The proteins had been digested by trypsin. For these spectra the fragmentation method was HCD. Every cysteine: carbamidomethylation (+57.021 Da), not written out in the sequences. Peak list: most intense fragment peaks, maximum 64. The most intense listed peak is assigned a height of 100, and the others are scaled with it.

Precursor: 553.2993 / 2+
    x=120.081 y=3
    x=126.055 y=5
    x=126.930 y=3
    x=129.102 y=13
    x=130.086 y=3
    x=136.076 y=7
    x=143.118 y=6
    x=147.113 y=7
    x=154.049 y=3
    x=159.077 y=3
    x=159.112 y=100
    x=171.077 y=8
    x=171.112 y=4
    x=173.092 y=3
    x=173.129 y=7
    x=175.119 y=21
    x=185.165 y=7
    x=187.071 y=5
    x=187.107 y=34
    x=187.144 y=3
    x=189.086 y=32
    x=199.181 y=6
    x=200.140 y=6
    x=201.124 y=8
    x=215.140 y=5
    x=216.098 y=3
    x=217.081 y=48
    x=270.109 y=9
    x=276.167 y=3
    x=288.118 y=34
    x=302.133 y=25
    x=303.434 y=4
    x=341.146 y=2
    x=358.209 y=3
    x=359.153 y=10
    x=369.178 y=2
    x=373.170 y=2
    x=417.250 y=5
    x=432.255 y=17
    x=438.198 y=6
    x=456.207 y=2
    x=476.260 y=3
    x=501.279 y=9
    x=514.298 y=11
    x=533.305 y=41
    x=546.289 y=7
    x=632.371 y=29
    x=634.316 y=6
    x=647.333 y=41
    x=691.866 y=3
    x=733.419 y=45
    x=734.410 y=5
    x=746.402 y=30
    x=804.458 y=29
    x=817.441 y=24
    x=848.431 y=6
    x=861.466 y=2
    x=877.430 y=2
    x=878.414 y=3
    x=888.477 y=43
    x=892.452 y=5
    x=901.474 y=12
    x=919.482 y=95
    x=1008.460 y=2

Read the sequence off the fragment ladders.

The precursor ion at m/z 553.2993 carries charge 2+, so its neutral mass is 1104.584 Da.

Take water plus a proton (19.018) as the start and read the y series from the C-terminus:
y1 175.119: +156.101 = R
y2 276.167: +101.048 = T
y 432.255: +156.088 = maybe R, or G + V; order not shown
y 533.305: +101.050 = T
y 632.371: +99.066 = V
y 733.419: +101.048 = T
y 804.458: +71.039 = A
y 919.482: +115.024 = D
MH+ minus the last y ion: 186.11 = maybe S + V; order not shown

b series read N-terminus first; origin at a proton (1.007):
b2 187.107: +186.100 = maybe S + V; order not shown
b3 302.133: +115.026 = D
b4 373.170: +71.037 = A

From these steps alone: [186.100 Da]DATVT[156.088 Da]TR.

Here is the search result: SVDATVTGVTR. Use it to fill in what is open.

186.100 Da is SV, whose residues add up to 186.100.
156.088 Da is GV, whose residues add up to 156.090.
Whole peptide: calculated 1104.578 Da, measured 1104.584.

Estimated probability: 90%
Fragment matches:
175.119 → y1
276.167 → y2
432.255 → y4
533.305 → y5
632.371 → y6
733.419 → y7
804.458 → y8
919.482 → y9
187.107 → b2
302.133 → b3
373.170 → b4
358.209 → y3-NH3
901.474 → y9-H2O
456.207 → b5-H2O
159.112 → a2
159.077 → internal TG
173.092 → internal AT
173.129 → internal TV-CO
187.071 → internal DA
201.124 → internal TV
Probable second peptide in the scan: SEAAVTELER (2+), giving b2 217.081, b3 288.118, b4 359.153, y4 546.289, y5 647.333, y6 746.402, y7 817.441, y8 888.477